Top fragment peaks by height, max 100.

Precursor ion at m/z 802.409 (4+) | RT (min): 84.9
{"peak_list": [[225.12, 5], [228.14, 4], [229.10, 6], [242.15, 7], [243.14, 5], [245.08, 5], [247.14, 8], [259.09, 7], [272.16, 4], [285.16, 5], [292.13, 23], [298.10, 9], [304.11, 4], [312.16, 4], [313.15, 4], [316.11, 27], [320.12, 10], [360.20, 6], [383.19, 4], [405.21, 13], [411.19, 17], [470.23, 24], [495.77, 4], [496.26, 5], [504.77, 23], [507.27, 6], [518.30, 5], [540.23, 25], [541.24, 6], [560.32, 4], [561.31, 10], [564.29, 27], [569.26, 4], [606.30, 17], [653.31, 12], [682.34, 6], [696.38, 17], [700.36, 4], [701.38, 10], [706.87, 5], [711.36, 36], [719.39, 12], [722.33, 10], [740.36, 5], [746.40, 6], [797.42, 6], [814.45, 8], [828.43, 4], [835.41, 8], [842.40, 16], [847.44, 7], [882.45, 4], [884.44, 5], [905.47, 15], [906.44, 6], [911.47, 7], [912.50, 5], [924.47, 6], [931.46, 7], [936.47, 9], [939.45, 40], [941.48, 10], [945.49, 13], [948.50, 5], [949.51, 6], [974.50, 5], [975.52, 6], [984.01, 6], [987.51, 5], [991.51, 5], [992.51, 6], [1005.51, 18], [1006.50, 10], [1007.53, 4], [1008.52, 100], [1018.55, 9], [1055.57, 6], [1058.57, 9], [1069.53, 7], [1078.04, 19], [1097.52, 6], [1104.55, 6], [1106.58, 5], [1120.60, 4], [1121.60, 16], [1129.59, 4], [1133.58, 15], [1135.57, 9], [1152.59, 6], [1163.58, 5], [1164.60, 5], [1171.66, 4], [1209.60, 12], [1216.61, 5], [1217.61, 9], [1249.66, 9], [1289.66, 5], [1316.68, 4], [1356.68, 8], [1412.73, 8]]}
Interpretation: KLSWADLMILTGNVAHESMGLPMFGFAGGR
Chance of being right: 0.90
Chemical formula: C144H224N38O39S3
Monoisotopic mass: 3205.5875 Da
Matched intensity: 23%
Backbone bonds with an ion: 12 of 29
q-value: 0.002
Neutral mass: 3205.607 Da
Peak labels: 272.16 (internal-LTG), 285.16 (b5-NH3++), 360.20 (y4), 470.23 (y9++), 507.27 (y5), 564.29 (y6), 711.36 (y7), 797.42 (b7-NH3), 814.45 (b7), 842.40 (y8), 939.45 (y9), 945.49 (b8), 984.01 (b18++), 1058.57 (b9), 1069.53 (b20-NH3++), 1078.04 (b20++), 1171.66 (b10)

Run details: The sample derives from Maribacter sp. MAR_2009_72. The sample: strain: MAR_2009_72 (DSM 29384); material: cells; medium: HaHa_100V with 0.3 g/L casamino acids; treatment: galactose; dose: 2 g/L; time: harvest at OD600 0.25. Digestion: trypsin. Instrument: Q Exactive HF, HCD.